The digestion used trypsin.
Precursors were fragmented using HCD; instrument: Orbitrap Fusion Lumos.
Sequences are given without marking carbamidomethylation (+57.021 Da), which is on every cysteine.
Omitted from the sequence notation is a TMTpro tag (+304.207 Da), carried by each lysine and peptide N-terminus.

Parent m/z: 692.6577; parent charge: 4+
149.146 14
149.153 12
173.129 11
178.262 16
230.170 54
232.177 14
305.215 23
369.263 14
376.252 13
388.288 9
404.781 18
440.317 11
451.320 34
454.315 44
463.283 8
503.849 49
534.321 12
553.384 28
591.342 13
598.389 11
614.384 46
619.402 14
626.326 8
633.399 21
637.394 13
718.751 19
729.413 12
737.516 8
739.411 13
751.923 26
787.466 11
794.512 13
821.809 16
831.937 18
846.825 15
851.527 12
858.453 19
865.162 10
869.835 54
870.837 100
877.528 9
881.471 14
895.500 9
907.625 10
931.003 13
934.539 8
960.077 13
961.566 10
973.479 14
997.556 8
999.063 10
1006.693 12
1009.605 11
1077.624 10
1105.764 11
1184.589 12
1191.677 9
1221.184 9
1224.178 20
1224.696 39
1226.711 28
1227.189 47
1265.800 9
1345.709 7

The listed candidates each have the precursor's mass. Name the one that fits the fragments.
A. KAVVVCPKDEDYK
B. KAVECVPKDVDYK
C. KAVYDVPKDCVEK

A
Match counts for b and y ions: 23 for A, 11 for B and 7 for C.

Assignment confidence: 99%
Marked peaks:
- 451.320: y1 +K
- 614.384: y2 +Y
- 729.413: y3 +D
- 858.453: y4 +E
- 973.479: y5 +D
- 751.923: y7^2 +PK
- 831.937: y8^2 +C
- 881.471: y9^2 +V
- 931.003: y10^2 +V
- 737.516: b1 +K
- 369.263: b1^2
- 404.781: b2^2 +A
- 907.625: b3 +V
- 454.315: b3^2
- 1006.693: b4 +V
- 503.849: b4^2
- 1105.764: b5 +V
- 553.384: b5^2
- 1265.800: b6 +C
- 633.399: b6^2
- 637.394: b9^3 +PKD
- 1077.624: b11^2 +ED
- 718.751: b11^3
- 305.215: tag ion
Probable co-eluting peptide: ASAGPVFK/2 at m/z 692.93, with b2 463.283, b3 534.321, b4 591.342, y2 598.389, b6 787.466, y4 794.512, y5 851.527, b7 934.539, y7 1009.605